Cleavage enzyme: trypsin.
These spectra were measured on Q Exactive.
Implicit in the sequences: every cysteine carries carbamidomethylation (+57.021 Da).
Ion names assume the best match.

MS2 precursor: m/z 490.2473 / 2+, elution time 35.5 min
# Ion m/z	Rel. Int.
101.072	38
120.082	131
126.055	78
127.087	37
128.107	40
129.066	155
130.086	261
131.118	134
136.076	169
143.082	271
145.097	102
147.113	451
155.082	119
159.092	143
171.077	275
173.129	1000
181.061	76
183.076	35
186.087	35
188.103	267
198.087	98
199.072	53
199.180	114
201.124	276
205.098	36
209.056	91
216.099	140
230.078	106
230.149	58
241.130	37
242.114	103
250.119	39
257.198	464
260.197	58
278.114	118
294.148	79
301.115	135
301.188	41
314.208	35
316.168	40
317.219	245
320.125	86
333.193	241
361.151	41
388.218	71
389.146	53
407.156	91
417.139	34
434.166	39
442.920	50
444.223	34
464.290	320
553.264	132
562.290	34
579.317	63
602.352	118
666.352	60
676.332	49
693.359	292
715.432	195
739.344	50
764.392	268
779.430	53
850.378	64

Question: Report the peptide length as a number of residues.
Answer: The peptide has 9 residues.

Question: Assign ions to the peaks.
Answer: 147.113 [y1 +K], 260.197 [y2 +L], 317.219 [y3 +G], 464.290 [y4 +F], 579.317 [y5 +D], 693.359 [y6 +N], 764.392 [y7 +A], 216.099 [b2 +NT], 130.086 [y1-NH3], 562.290 [y5-NH3], 676.332 [y6-NH3], 198.087 [b2-H2O], 199.072 [b2-NH3], 188.103 [a2], 301.115 [int AND], 320.125 [int DFG], 434.166 [int NDFG], 120.082 [immonium F]

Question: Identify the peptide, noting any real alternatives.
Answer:
* NTANDFGLK (prob. 99%)
Probable second peptide in the scan: SIILTSAM(+15.99)K, 2+, precursor 490.28. Ions: 201.124 [b2], 294.148 [y2], 314.208 [b3], 553.264 [y5], 666.352 [y6], 779.430 [y7]